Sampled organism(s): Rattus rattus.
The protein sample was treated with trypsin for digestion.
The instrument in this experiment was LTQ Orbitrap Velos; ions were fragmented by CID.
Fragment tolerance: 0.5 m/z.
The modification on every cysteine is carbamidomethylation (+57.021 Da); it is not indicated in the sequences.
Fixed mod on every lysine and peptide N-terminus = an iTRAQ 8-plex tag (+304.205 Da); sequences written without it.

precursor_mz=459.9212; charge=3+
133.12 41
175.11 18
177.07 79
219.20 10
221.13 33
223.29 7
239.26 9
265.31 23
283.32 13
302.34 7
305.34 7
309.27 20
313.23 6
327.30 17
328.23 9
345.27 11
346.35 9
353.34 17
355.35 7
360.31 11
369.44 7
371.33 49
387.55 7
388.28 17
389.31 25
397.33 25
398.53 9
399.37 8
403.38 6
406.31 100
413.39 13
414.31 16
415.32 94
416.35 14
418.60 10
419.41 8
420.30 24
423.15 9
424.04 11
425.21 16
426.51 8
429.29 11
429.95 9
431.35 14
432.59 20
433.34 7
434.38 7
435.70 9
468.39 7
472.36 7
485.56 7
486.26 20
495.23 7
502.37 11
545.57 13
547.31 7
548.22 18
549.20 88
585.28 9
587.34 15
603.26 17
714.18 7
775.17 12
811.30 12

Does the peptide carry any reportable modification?
No modifications to list.

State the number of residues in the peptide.
9 residues.

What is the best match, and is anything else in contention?
DEPETLTLR (0.99)

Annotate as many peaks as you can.
| m/z | ion |
|---|---|
| 175.11 | y1 |
| 302.34 | y5 2+ |
| 388.28 | b4 2+ |
| 389.31 | y3 |
| 406.31 | y7-H2O 2+ |
| 415.32 | y7 2+ |
| 420.30 | b1 |
| 495.23 | b6 2+ |
| 502.37 | y4 |
| 549.20 | b2 |
| 603.26 | y5 |
| 775.17 | b4 |

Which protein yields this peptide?
Snf2-related CREBBP activator protein (Srcap, A0A8I5ZYJ1, Rattus norvegicus), residues 1837 to 1845 (shared; other genes: 1).

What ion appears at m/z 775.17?
The peak at m/z 775.17 is assigned to b4, which represents the first 4 residues (DEPE), charge 1+.